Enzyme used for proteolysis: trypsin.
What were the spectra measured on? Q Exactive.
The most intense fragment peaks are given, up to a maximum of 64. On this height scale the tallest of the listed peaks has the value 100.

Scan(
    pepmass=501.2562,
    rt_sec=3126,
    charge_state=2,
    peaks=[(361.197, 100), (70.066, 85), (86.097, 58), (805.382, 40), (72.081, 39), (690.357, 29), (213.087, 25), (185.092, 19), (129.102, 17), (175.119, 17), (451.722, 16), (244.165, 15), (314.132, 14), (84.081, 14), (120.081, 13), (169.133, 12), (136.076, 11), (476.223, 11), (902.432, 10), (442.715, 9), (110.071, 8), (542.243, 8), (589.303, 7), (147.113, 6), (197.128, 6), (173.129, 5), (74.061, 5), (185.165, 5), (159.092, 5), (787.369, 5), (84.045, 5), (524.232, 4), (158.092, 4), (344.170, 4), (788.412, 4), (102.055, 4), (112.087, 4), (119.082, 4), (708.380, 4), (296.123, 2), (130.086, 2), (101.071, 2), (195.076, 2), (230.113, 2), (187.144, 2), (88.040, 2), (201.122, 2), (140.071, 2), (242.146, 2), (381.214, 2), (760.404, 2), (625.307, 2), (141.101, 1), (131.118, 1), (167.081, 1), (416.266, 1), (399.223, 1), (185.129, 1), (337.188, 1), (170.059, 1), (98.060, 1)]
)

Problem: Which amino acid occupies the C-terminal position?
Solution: R, that is, arginine.

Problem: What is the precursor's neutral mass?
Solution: The neutral mass is 1000.498 Da, from (m/z − 1.00728) × 2.

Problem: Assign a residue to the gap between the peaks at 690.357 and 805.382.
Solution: A gap of 115.025 fits aspartate (D), residue mass 115.027.

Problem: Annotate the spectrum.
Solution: 175.119 y1 +R | 361.197 y2 +W | 476.223 y3 +D | 589.303 y4 +I | 690.357 y5 +T | 805.382 y6 +D | 902.432 y7 +P | 451.722 y7(2+) | 197.128 b2 +VP | 158.092 y1-NH3 | 344.170 y2-NH3 | 787.369 y6-H2O | 442.715 y7-H2O(2+) | 169.133 a2 | 185.092 int. PD-CO | 213.087 int. PD | 296.123 int. PDT-H2O | 314.132 int. PDT | 542.243 int. PDTID | 70.066 immonium P | 72.081 immonium V | 74.061 immonium T | 86.097 immonium L/I | 88.040 immonium D | 112.087 immonium R-NH3 | 159.092 immonium W

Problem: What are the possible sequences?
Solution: VPDTIDWR (prob. 0.99)

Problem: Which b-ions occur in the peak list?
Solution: b2.

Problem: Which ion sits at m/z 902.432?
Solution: At m/z 902.432: y7, corresponding to the last 7 residues (PDTIDWR), charge 1+.